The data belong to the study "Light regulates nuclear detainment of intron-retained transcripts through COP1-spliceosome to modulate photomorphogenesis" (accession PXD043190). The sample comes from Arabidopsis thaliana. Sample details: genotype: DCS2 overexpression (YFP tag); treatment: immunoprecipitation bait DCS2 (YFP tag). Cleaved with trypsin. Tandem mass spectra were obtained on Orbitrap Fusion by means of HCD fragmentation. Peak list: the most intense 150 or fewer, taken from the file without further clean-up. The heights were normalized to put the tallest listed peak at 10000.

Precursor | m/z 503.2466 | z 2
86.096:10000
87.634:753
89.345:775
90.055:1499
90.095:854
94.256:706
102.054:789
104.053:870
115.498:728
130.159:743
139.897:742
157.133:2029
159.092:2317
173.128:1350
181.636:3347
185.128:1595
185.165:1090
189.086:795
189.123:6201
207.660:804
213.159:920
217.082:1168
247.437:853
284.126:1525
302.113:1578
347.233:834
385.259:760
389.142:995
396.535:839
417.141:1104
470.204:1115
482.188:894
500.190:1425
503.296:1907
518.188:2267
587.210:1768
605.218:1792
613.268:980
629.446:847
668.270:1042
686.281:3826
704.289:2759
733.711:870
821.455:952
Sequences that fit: {"TDWDSVIVA": "99%"}
Molecular formula: C45H68N10O16; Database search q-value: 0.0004; Cleavage: one end was not made by the enzyme; Residues whose order the peaks leave open: T1-D2, W3-D4
Fragment annotation:
- 86.096: imm L/I
- 90.055: y1
- 159.092: imm W
- 185.165: int VI-CO
- 189.086: a2
- 189.123: y2
- 213.159: int VI
- 217.082: b2
- 302.113: int DW
- 389.142: int WDS
- 417.141: int DWD
- 518.188: b4
- 587.210: b5-H2O
- 605.218: b5
- 686.281: b6-H2O
- 704.289: b6